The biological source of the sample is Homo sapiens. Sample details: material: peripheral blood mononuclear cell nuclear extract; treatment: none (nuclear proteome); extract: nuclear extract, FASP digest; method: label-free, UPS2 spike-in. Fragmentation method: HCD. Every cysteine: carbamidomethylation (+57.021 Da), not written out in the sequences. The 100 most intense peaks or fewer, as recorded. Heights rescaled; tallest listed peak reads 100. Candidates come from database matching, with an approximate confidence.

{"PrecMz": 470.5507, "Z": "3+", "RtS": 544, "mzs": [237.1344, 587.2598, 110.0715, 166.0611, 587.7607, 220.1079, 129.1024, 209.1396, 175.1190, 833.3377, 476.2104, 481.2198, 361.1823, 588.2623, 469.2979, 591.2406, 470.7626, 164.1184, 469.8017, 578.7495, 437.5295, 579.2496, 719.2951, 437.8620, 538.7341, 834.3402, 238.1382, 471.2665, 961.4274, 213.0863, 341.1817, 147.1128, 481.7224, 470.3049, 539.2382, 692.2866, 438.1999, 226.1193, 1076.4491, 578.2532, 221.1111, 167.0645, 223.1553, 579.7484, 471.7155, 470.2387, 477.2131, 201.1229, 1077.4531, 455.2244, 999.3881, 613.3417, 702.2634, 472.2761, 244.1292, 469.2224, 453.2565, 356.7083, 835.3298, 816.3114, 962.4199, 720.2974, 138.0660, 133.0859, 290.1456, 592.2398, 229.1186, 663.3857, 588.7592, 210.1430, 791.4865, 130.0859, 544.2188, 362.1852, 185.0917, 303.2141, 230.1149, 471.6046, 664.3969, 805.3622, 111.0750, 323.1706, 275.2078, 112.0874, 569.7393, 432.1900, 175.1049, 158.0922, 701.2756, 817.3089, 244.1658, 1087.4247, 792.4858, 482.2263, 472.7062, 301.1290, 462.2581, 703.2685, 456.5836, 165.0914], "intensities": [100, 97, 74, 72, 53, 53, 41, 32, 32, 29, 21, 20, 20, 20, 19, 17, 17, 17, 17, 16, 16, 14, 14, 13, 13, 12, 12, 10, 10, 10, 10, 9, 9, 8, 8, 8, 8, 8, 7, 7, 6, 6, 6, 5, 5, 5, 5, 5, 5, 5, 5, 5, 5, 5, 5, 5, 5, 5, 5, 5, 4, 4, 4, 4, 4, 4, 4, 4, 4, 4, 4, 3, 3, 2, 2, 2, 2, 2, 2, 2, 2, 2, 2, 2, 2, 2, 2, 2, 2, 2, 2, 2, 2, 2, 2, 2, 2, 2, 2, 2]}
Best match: VHPDKNQDDADR
Estimated probability: 99%
Runners-up: nothing close
Elemental formula: C56H88N20O23
Calculated monoisotopic mass: 1408.6331 Da
Precursor mass error: -2.0 ppm
Explained intensity: 64%
Source protein: DnaJ homolog subfamily C member 8 (DNAJC8, O75937)
Species: Homo sapiens
Observed mass: 1408.630 Da
Residues the ladder does not order: none
Annotated peaks:
mz,ion
110.07,imm(H)
111.08,imm(H) isotope
112.09,imm(R-NH3)
158.09,y(1)-NH3
175.12,y(1)
185.09,internal PD-CO
209.14,a(2)
210.14,a(2) isotope
213.09,internal PD
237.13,b(2)
238.14,b(2) isotope
244.13,internal DK
290.15,y(2)
341.18,internal PDK
361.18,y(3)
362.19,y(3) isotope
437.53,y(11) 3+
437.86,y(11) 3+ isotope
438.20,y(11) 3+ 2nd isotope
455.22,internal PDKN
472.71,y(8)-NH3 2+
476.21,y(4)
477.21,y(4) isotope
481.22,y(8) 2+
481.72,y(8) 2+ isotope
482.23,y(8) 2+ 2nd isotope
538.73,y(9) 2+
539.24,y(9) 2+ isotope
578.25,y(10)-H2O 2+
578.75,y(10)-NH3 2+
579.25,y(10)-NH3 2+ isotope
579.75,y(10)-NH3 2+ 2nd isotope
587.26,y(10) 2+
587.76,y(10) 2+ isotope
588.26,y(10) 2+ 2nd isotope
588.76,y(10) 2+ 3rd isotope
591.24,y(5)
592.24,y(5) isotope
702.26,y(6)-NH3
703.27,y(6)-NH3 isotope
719.30,y(6)
720.30,y(6) isotope
816.31,y(7)-NH3
817.31,y(7)-NH3 isotope
833.34,y(7)
834.34,y(7) isotope
961.43,y(8)